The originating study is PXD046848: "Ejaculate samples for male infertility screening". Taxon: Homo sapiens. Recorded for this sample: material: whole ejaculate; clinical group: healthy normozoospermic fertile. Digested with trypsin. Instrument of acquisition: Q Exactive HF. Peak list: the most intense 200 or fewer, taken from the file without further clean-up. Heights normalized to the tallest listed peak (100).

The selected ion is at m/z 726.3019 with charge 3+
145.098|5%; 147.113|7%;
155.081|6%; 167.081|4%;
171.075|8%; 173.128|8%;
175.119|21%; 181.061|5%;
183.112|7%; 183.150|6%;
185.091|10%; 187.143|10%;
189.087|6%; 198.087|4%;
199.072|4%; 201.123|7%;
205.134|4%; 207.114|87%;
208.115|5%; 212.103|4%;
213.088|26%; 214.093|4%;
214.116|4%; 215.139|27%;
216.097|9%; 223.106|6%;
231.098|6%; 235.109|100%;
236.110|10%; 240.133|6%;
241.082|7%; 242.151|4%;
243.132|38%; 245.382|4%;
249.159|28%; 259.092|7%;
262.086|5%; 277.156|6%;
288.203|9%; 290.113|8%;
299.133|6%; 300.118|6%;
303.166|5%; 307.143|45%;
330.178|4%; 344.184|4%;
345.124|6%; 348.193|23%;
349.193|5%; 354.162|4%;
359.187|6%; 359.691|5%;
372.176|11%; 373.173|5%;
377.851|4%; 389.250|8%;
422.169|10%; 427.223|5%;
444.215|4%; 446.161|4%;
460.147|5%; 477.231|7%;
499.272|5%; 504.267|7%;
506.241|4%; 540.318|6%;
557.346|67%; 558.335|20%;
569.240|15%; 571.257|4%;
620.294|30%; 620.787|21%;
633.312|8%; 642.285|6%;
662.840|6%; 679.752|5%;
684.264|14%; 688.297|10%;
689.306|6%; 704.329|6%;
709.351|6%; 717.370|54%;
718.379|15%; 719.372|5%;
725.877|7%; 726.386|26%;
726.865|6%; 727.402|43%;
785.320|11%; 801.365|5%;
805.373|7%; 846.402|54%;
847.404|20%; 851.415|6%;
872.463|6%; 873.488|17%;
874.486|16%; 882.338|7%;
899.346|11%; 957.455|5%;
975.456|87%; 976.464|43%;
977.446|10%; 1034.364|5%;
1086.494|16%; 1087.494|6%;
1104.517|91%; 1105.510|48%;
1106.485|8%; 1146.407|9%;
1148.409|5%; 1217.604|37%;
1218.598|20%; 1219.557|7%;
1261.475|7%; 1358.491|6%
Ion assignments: 147.113 is y1; 307.143 is y2; 422.169 is y3; 569.240 is y4; 684.264 is y5; 785.320 is y6; 899.346 is y7; 1146.407 is y9; 1358.491 is y11; 679.752 is y11^2; 215.139 is b2; 290.113 is y2-NH3; 882.338 is y7-NH3; 688.297 is b6-H2O; 801.365 is b7-H2O; 187.143 is a2; 689.306 is b6-H2O isotope
Candidate: LTC[Carbamidomethyl]TTELPDSC[Carbamidomethyl]NTDFDC[Carbamidomethyl]K (high)
Mods: carbamidomethylation on C3, carbamidomethylation on C11 and carbamidomethylation on C17 | Molecular formula: C87H137N23O36S3 | Mass error: +3.7 ppm | Explained intensity: 12% | Backbone bonds with an ion: 10 of 17 | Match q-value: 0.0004 | Protein: WAP four-disulfide core domain protein 8 (WFDC8, Q8IUA0) | Protein positions: 56-73 | Observed mass: 2175.884 Da | Order not fixed by the main ion series: L1-T2, C3-L7, P8-D9, S10-C11
Apparently also in the isolation window: AYLEEEC[Carbamidomethyl]PATLR, charge 2, m/z 726.34; its peaks: 175.119 is y1; 235.109 is b2; 288.203 is y2; 348.193 is b3; 389.250 is y3; 477.231 is b4; 717.370 is y6; 975.456 is y8